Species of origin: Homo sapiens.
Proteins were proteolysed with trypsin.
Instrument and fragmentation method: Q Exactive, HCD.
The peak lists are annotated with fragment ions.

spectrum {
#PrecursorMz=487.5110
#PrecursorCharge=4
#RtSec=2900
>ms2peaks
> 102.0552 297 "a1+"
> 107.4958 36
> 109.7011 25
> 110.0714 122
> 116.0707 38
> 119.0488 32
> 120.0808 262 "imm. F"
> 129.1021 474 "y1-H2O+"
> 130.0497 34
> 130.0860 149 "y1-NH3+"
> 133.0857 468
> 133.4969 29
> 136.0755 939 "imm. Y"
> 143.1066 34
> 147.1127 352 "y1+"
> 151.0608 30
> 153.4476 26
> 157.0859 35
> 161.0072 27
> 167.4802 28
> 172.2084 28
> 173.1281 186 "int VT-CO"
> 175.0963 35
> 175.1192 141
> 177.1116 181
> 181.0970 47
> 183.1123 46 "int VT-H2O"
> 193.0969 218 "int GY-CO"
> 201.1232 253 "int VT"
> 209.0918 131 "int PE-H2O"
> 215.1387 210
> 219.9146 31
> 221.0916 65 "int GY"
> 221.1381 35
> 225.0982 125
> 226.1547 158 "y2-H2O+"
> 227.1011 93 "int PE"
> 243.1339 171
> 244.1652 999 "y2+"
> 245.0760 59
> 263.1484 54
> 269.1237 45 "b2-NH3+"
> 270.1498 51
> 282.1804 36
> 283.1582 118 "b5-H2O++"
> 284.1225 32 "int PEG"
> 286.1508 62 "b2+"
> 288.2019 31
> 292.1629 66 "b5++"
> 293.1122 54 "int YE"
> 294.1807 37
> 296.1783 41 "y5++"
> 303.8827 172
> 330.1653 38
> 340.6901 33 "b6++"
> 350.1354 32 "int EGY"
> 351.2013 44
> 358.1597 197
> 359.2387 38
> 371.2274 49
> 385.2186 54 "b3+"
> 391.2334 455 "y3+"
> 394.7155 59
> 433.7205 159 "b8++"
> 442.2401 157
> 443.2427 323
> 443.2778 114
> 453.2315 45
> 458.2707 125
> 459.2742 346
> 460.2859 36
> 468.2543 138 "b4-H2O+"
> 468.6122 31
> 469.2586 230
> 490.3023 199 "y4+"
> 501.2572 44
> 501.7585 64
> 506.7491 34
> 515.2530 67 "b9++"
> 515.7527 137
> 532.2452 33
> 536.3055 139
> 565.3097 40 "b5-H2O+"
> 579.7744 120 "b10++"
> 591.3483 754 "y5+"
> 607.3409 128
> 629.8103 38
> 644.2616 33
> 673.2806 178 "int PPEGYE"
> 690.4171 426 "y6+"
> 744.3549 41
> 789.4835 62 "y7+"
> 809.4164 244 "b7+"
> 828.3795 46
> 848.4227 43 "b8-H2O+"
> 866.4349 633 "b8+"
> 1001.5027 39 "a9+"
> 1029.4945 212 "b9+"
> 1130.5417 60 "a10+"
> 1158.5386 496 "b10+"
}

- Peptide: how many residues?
  17 residues long.

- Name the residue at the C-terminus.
  Lysine [K].

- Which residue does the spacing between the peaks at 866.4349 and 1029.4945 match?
  The spacing comes out at 163.0596. That corresponds to tyrosine (Y), residue mass 163.0633.

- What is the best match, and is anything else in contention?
  ERVTPPEGYEVVTVFPK
Reliability: 0.99

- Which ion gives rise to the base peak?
  The signal at m/z 244.1652 corresponds to y2+, namely the last 2 residues (PK), charge 1+.

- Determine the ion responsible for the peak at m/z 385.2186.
  The peak at m/z 385.2186 is b3+: the first 3 residues (ERV), charge 1+.

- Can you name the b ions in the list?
  b2, b3, b5, b6, b7, b8, b9 and b10.